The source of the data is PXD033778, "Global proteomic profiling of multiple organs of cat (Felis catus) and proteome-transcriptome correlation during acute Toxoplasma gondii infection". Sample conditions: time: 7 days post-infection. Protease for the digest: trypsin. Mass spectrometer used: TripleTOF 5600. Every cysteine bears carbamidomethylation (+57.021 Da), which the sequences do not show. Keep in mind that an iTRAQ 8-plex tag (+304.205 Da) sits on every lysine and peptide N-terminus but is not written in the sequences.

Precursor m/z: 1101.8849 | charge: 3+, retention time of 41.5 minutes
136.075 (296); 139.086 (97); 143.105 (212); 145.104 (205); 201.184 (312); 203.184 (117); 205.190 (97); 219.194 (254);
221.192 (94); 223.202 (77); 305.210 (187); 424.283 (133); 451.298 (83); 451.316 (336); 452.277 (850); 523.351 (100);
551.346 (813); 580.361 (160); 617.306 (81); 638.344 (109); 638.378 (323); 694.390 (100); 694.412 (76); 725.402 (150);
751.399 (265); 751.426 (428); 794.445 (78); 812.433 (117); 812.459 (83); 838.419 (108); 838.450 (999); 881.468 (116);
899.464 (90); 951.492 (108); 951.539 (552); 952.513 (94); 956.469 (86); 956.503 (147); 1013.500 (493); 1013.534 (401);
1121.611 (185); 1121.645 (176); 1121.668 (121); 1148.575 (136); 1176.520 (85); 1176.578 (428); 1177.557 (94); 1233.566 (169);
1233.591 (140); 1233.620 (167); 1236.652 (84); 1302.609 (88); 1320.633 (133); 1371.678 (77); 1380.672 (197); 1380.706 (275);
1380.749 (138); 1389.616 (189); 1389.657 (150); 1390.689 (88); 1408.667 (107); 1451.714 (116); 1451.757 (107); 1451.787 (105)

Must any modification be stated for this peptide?
No, there is none to report.

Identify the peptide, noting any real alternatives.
{"FVSSSSGGYGSSFAGGLAGSDGLLSGNEK": "99%"}

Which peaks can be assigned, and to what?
[(136.075, "imm(Y)"), (305.210, "cleaved tag"), (424.283, "a1"), (451.316, "y1"), (452.277, "b1"), (523.351, "a2"), (551.346, "b2"), (580.361, "y2"), (638.378, "b3"), (694.412, "y3"), (725.402, "b4"), (751.426, "y4"), (794.445, "b5-H2O"), (812.433, "b5"), (838.450, "y5"), (881.468, "b6-H2O"), (899.464, "b6"), (951.539, "y6"), (956.503, "b7"), (1013.534, "b8"), (1121.645, "y8"), (1176.578, "b9"), (1233.620, "b10"), (1236.652, "y9"), (1302.609, "b11-H2O"), (1320.633, "b11"), (1380.706, "y11"), (1389.657, "b12-H2O"), (1451.757, "y12")]

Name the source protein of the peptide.
IF rod domain-containing protein (KRT19, A0ABI7Z384), residues 52 to 80.

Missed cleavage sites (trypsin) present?
Count: 0.

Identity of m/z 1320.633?
m/z 1320.633, ion b11, the first 11 residues (FVSSSSGGYGS), charge 1+.

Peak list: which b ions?
b1, b2, b3, b4, b5, b6, b7, b8, b9, b10 and b11.